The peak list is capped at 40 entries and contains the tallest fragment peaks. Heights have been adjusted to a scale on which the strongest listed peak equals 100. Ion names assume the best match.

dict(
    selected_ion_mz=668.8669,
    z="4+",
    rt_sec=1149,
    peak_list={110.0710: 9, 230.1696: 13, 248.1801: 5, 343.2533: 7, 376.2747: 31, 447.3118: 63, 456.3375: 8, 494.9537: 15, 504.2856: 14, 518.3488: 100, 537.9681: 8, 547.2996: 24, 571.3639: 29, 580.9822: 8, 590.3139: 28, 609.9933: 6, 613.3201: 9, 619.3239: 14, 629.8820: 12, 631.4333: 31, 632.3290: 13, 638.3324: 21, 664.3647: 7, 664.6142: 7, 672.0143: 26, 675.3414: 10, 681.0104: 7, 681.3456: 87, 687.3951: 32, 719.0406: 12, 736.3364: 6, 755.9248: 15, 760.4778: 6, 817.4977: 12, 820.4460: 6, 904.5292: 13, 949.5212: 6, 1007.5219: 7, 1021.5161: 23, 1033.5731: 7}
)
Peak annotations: 110.07 [immonium H]; 230.17 [intact tag]; 343.25 [b1+]; 376.27 [y1+]; 447.31 [y2+]; 456.34 [b2+]; 504.29 [b9+++]; 518.35 [y3+]; 547.30 [b10+++]; 571.36 [b3+]; 590.31 [b11+++]; 619.32 [b12+++]; 629.88 [b7++]; 631.43 [y4+]; 638.33 [b13+++]; 664.36 [parent-H2O++++]; 664.61 [parent-NH3++++]; 681.35 [b14+++]; 687.40 [b8++]; 719.04 [b15+++]; 755.92 [b9++]; 760.48 [y5+]; 817.50 [y6+]; 820.45 [b10++]; 904.53 [y7+]; 1021.52 [b14++]; 1033.57 [y8+]
Peptide: [TMT6plex]-LIN[Deamidated]C[Carbamidomethyl]GLK[TMT6plex]DHEESGEIAAK[TMT6plex]
Estimated probability: 99%
Close rivals: none close
Theoretical neutral mass: 2671.4460 Da
Matched intensity: 83%
Organism: Chaetomium thermophilum
Observed mass: 2671.438 Da

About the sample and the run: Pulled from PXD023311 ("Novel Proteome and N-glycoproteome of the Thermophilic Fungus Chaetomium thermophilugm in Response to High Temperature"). The sample material stems from Thermochaetoides thermophila. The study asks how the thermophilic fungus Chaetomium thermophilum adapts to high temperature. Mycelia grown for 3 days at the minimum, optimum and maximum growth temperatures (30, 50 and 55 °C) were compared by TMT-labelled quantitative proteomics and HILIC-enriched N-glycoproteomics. Experimental condition: strain: CGMCC 3.17990; material: mycelium; medium: CCM medium; time: 3 days growth; temperature: 30, 50 and 55 °C mixed in one TMT set; fraction: 10. Protein digestion was performed with trypsin. Instrument and fragmentation method: Q Exactive Plus, HCD.